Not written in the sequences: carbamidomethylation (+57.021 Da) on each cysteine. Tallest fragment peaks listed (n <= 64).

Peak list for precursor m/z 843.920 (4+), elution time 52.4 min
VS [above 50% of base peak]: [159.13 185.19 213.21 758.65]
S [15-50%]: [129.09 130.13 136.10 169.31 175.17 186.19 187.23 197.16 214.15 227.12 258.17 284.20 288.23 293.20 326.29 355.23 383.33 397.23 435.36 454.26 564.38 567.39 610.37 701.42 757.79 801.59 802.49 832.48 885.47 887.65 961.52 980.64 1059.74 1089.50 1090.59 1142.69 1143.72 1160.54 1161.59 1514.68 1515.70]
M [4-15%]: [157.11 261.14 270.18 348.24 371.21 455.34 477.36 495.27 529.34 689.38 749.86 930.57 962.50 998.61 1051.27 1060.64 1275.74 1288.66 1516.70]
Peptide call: IVLAYEPVWAIGTGETASPEQAQEMHEFIR 99%
Molecular formula: C152H230N38O47S; Calculated mass: 3371.6496 Da; Backbone bonds with an ion: 20 of 29; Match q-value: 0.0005; Precursor neutral mass: 3371.651 Da; Order not fixed by the main ion series: I1-V2, Y5-E6, P7-V8, W9-I11, G12-T13, G14-E15, T16-A17, P19-E20
Peak annotations:
mz,ion
136.10,imm. Y
157.11,y1-H2O
159.13,imm. W
175.17,y1
185.19,a2
213.21,b2
270.18,y2-H2O
288.23,y2
326.29,b3
397.23,b4
435.36,y3
564.38,y4
689.38,b6
701.42,y5
757.79,y12(2+)
801.59,y13(2+)
832.48,y6
885.47,b8
887.65,y15(2+)
961.52,y7
962.50,y7 M+1
980.64,y17(2+)
1059.74,y19(2+)
1089.50,y8
1090.59,y8 M+1
1142.69,b10 or b22(2+)
1160.54,y9
1161.59,y9 M+1
1288.66,y10
1514.68,y12
1515.70,y12 M+1

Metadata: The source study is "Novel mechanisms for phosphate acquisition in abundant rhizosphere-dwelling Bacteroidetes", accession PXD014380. Origin (species): Flavobacterium sp. 316. The digestion used trypsin. Instrument of acquisition: Orbitrap Fusion ETD. Fragments were measured at unit resolution, so match them within 0.5 m/z.